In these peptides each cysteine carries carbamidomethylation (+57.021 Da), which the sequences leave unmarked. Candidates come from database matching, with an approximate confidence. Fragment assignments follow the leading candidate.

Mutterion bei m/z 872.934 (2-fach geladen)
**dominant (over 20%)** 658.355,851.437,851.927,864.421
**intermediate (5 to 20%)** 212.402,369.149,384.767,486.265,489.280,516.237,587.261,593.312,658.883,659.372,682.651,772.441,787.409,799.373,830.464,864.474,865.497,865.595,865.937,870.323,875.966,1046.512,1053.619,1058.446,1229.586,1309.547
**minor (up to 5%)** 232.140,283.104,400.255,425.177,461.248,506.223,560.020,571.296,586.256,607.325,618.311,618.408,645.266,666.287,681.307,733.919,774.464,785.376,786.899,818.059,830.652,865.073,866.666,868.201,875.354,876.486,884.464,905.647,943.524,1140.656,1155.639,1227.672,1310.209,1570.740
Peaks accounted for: y2 +GR = 232.14, y5 +GVT = 489.28, y6 +E = 618.31, y9 +EWI = 1046.51, y11++ +LR = 658.36, y13++ +QE = 786.90, b13 = 1570.74, y10-NH3++ = 593.31, b2-H2O = 283.10, parent-NH3++ = 864.42
Suggested sequence: [Carbamyl]-EQELREWIEGVTGR
Conf.: very likely, 85%
Calculated monoisotopic mass: 1743.8540 Da
Cleavages seen: 7 of 13
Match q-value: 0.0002
Organism: Ovis aries
Precursor neutral mass: 1743.853 Da

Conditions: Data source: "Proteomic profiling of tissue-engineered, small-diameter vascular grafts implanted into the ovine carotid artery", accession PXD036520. Source species: Ovis aries. Proteins were proteolysed with trypsin. What were the spectra measured on? timsTOF Pro.